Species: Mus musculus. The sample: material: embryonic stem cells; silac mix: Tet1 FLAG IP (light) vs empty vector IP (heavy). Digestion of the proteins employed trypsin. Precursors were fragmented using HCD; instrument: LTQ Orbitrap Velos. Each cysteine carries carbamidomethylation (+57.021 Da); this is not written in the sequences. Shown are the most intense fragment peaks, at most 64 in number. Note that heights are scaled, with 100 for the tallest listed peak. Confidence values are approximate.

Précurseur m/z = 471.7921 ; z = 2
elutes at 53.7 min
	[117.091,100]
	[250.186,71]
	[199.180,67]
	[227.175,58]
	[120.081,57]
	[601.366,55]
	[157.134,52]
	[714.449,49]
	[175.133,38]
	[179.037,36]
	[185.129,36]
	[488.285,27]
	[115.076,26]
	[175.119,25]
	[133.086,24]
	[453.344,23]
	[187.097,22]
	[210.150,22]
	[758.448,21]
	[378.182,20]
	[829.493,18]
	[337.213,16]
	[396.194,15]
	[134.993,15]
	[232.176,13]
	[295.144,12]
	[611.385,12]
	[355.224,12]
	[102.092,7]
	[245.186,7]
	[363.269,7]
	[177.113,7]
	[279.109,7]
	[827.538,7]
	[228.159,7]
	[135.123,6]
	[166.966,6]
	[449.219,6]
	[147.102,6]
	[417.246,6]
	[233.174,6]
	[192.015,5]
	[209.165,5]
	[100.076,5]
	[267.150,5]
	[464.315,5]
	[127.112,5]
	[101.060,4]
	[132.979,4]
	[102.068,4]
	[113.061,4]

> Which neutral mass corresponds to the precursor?
From (m/z − 1.00728) × 2 we get 941.570 Da.

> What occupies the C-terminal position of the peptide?
K (lysine).

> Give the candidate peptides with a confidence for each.
IAFFTLPK[Label:13C(6)], very high

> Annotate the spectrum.
- 250.186: y2+
- 120.081: imm F
- 157.134: a2+
- 185.129: b2+
- 758.448: y6+
- 378.182: int. FFT-H2O
- 829.493: y7+
- 396.194: int. FFT
- 232.176: y2-H2O+
- 611.385: y5+
- 363.269: y3+
- 135.123: y1-H2O+
- 464.315: y4+

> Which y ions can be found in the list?
y2, y3, y4, y5, y6 and y7.

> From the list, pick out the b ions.
b2.

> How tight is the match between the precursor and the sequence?
Calculated m/z 471.7914 implies an error of +1.6 ppm.